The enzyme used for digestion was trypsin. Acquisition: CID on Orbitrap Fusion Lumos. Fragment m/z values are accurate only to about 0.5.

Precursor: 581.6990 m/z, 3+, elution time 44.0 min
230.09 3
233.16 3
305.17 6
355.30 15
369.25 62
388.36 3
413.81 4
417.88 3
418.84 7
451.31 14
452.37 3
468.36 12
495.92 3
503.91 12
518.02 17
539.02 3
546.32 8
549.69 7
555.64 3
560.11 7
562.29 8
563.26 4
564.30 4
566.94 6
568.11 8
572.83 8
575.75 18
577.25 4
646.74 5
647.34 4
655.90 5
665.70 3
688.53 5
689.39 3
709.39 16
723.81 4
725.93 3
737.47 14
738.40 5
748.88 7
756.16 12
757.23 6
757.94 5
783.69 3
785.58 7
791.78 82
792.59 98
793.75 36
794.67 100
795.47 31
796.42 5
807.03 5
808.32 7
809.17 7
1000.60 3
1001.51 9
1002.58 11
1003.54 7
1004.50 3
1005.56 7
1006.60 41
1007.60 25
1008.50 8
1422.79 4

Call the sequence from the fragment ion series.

The precursor's neutral mass is 1742.075 Da, given m/z 581.6990 and charge 3+.

In the y series, reading runs from the C-terminus and begins at water plus a proton (19.018):
y1 451.31: +432.29 = K(+304.21)
y3 709.39: +258.08 = possibly E + E
y4 808.32: +98.93 = V
y6 1006.60: +198.28 = a gap, perhaps P + T, or V + V
Final y -> MH+: 736.48 = K(+304.21) with the terminal +304.21

Combined: [TMTpro]-K[TMTpro]<198.28>V<258.08>K[TMTpro]. These steps give only the mass of each gap.

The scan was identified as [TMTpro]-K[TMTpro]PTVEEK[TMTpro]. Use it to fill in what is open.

- PT: calculated 198.100, observed 198.28
- EE: calculated 258.085, observed 258.08
Whole peptide: calculated 1742.076 Da, measured 1742.075.

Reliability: probable
Peak assignments:
b1 2+: 369.25
y6: 1006.60
y6 iso1: 1007.60
p-H2O 3+: 575.75
b4 2+: 518.02
y3: 709.39
y3 2+: 355.30
y1: 451.31
b1: 737.47
y6 2+: 503.91
b3 2+: 468.36
y2-H2O: 562.29
y4: 808.32
b1 iso1: 738.40
y2-H2O iso1: 563.26
y1 iso1: 452.37
b2 2+: 417.88